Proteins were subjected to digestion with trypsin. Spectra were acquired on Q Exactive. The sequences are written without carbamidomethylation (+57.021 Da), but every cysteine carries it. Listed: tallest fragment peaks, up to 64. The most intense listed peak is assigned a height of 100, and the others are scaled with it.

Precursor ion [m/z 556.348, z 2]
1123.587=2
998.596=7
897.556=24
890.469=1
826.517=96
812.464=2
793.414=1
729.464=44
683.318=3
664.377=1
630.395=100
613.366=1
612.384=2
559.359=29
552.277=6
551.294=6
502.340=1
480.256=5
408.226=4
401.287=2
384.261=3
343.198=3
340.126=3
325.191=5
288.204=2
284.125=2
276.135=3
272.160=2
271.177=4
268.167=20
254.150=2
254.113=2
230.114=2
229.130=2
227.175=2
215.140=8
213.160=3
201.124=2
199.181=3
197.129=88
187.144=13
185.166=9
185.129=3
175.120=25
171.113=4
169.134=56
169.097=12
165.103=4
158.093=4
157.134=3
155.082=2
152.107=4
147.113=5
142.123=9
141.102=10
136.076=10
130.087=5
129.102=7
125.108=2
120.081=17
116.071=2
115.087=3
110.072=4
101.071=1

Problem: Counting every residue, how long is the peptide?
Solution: The peptide is 11 residues long.

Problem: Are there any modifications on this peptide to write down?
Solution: No.

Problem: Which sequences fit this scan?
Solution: LTAPVAGTLLR - very strong

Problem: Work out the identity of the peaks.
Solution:
y1 175.120
y2 288.204
y3 401.287
y4 502.340
y5 559.359
y6 630.395
y7 729.464
y8 826.517
y9 897.556
y10 998.596
b2 215.140
y1-NH3 158.093
y2-NH3 271.177
y3-NH3 384.261
y6-H2O 612.384
y6-NH3 613.366
b2-H2O 197.129
b3-H2O 268.167
a2 187.144
internal AP-CO 141.102
internal AP 169.097
internal VA 171.113
internal LL-CO 199.181
internal LL 227.175
internal AGT 230.114
internal GTL-H2O 254.150
internal GTL 272.160
internal PVAG 325.191
internal AGTL 343.198
Probably co-isolated: VLSHDMPPELAAYAR (3+), giving b2 213.160, y4 480.256, y5 551.294, b5 552.277, y6 664.377, b6 683.318